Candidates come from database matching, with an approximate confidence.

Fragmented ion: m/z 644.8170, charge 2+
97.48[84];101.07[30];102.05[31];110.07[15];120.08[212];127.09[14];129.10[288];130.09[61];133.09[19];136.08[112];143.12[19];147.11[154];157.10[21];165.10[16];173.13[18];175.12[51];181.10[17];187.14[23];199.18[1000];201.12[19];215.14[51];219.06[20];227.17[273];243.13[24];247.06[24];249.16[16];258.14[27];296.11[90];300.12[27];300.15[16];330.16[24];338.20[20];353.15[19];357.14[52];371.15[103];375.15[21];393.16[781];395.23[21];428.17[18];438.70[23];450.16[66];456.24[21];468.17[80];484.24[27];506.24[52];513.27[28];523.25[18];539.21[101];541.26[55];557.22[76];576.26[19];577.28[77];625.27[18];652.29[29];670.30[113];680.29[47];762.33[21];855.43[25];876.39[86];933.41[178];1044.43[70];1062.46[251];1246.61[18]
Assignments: 147.11 = y(1)+ | 296.11 = y(2)+ | 393.16 = y(3)+ | 506.24 = y(4)+ | 577.28 = y(5)+ | 876.39 = y(8)+ | 438.70 = y(8)++ | 933.41 = y(9)+ | 1062.46 = y(10)+ | 227.17 = b(2)+ | 129.10 = y(1)-H2O+ | 130.09 = y(1)-NH3+ | 375.15 = y(3)-H2O+ | 338.20 = b(3)-H2O+ | 395.23 = b(4)-H2O+ | 199.18 = a(2)+ | 215.14 = internal IE-CO | 219.06 = internal PC(+45.99)-CO | 243.13 = internal IE | 247.06 = internal PC(+45.99) | 300.12 = internal PSD | 300.15 = internal IEG | 357.14 = internal GPSD | 371.15 = internal EGPS | 484.24 = internal PSDAI | 102.05 = imm E
Rank 1: LIEGPSDAIPC(+45.99)K (secure)
Modified residues: methylthio (MMTS) blocking on C11
Molecular formula: C55H93N13O18S2
Calculated monoisotopic mass: 1287.6203 Da
Mass error: -0.7 ppm
Matched intensity: 70%
Bond coverage: 8 of 11
Protein match: 3-ketodihydrosphingosine reductase TSC10 (TSC10, P38342)
Species: Saccharomyces cerevisiae

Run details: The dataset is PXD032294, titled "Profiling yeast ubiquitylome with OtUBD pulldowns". Sample source (organism): Saccharomyces cerevisiae. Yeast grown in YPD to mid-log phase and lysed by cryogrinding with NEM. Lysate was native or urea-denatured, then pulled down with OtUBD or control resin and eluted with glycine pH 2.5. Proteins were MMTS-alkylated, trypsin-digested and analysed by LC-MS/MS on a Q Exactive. Sample conditions: material: whole cell lysate, affinity pulldown eluate; medium: YPD; time: mid-exponential phase. The enzyme used for digestion was trypsin. Spectra from Q Exactive.